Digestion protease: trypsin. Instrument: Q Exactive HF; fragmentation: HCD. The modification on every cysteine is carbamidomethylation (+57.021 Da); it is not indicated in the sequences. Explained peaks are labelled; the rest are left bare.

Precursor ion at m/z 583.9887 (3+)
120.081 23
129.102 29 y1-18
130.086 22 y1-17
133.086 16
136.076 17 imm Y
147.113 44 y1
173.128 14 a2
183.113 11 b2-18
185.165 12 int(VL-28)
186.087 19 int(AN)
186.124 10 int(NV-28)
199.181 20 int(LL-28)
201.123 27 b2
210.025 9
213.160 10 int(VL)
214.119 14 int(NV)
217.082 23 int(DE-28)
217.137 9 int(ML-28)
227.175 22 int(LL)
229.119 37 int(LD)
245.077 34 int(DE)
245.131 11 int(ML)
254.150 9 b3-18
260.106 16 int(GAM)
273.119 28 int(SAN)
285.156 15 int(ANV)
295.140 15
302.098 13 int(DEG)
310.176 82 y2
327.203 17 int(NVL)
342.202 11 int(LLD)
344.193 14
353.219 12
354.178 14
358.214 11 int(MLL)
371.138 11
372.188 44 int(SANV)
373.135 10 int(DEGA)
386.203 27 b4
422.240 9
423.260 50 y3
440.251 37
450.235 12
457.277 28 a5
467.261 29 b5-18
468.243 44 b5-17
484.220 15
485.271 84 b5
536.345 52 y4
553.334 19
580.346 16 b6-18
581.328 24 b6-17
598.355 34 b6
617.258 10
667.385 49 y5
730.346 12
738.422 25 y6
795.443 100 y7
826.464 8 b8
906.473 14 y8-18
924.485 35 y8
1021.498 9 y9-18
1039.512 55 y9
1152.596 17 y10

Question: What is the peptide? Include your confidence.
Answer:
  LSANVLLDEGAMLLYK (prob. 99%)

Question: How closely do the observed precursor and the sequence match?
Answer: Expected m/z 583.9867; deviation +3.4 ppm.

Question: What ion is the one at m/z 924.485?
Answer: That peak, m/z 924.485, is y8: the last 8 residues (EGAMLLYK), charge 1+.

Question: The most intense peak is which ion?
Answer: The peak at m/z 795.443 is assigned to y7, which represents the last 7 residues (GAMLLYK), charge 1+.